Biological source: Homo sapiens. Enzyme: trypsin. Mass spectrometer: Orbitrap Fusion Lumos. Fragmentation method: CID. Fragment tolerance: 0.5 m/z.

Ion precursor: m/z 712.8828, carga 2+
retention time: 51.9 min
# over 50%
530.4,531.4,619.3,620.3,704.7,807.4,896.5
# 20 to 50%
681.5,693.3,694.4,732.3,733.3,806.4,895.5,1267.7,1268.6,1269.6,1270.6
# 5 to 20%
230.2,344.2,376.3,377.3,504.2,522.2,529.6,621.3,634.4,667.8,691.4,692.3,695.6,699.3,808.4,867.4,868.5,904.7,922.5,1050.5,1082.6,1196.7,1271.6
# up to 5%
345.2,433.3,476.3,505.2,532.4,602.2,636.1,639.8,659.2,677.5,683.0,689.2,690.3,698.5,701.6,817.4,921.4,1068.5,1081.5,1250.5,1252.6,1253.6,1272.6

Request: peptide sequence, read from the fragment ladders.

A neutral mass of 1423.751 Da follows from the precursor at m/z 712.8828 with charge 2+.

y-ion ladder, read starting at the C-terminus, from H2O plus a proton (19.018):
y1 376.3: +357.3 = K(+229.16)
y2 433.3: +57.0 = G
y3 530.4: +97.1 = P
y4 693.3: +162.9 = Y
y5 806.4: +113.1 = L/I
y6 921.4: +115.0 = D
y7 1081.5: +160.1 = C(+57.02)
What is left from the last y ion to MH+: 343.3 = N with the terminal +229.16

The b ions, taken from the N-terminus, build up from a proton (1.007):
b1 344.2: +343.2 = N with the terminal +229.16
b2 504.2: +160.0 = C(+57.02)
b3 619.3: +115.1 = D
b4 732.3: +113.0 = L/I
b5 895.5: +163.2 = Y
Difference between MH+ less water and the last b ion: 511.2 = residues left unassigned

[+229.1629]-NC[+57.0215]DIYPGK[+229.1629], calculated mass 1423.754 Da, is the peptide that was matched. The masses do not tell L from I, so that choice is not read from the ladders.

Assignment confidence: 0.99
Fragment ions:
344.2,b1
376.3,y1
377.3,y1 M+1
433.3,y2
476.3,a2
504.2,b2
530.4,y3
602.2,b3-NH3
619.3,b3
693.3,y4
704.7,parent-NH3^2
732.3,b4
806.4,y5
867.4,a5
895.5,b5
921.4,y6
1081.5,y7